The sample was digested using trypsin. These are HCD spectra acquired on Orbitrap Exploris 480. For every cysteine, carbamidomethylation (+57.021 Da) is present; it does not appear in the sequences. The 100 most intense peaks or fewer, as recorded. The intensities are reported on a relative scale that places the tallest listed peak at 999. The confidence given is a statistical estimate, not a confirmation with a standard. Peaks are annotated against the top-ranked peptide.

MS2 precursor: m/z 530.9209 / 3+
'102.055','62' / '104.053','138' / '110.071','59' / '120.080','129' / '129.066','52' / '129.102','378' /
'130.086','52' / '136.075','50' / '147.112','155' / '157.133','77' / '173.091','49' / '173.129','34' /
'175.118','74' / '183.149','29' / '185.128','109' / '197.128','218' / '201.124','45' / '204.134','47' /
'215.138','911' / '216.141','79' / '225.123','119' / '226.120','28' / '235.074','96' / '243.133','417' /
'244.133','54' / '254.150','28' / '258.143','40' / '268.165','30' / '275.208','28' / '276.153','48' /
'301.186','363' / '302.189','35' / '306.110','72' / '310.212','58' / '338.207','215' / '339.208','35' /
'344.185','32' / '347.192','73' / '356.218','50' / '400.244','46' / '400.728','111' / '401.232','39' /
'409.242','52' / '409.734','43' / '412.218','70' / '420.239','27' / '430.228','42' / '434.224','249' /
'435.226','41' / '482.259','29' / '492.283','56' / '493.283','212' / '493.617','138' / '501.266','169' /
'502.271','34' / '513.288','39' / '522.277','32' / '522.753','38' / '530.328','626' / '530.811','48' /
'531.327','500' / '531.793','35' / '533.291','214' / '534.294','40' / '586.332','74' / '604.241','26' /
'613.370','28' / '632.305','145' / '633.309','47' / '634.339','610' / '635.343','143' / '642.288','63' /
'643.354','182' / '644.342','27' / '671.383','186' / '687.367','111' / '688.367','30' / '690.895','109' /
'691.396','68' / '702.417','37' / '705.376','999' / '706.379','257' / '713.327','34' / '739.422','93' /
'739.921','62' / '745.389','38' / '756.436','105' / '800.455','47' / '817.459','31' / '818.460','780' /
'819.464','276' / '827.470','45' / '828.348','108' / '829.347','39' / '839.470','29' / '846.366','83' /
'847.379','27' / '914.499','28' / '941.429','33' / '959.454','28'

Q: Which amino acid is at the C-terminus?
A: K (lysine).

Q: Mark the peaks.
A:
215.138 → a2
243.133 → b2
129.102 → y1-H2O
301.186 → y3
501.266 → y5
147.112 → y1
632.305 → y6
104.053 → immonium M
225.123 → b2-H2O
828.348 → b7-H2O
846.366 → b7
216.141 → a2 isotope
412.218 → y4-H2O
642.288 → b5-H2O
102.055 → a1
130.086 → y1-NH3
633.309 → y6 isotope
204.134 → y2
430.228 → y4
829.347 → b7-H2O isotope
745.389 → y7
302.189 → y3 isotope
502.271 → y5 isotope
713.327 → b6-H2O
941.429 → b8-H2O
482.259 → b4-H2O
959.454 → b8

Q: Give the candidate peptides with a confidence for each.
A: ELKECADLMAEPGK (0.99)
Probably mixed in: EIIATVSAEK [z=2] - y2 276.153, y3 347.192, b3 356.218, y4 434.224, y5 533.291, y6 634.339, y7 705.376, y8 818.460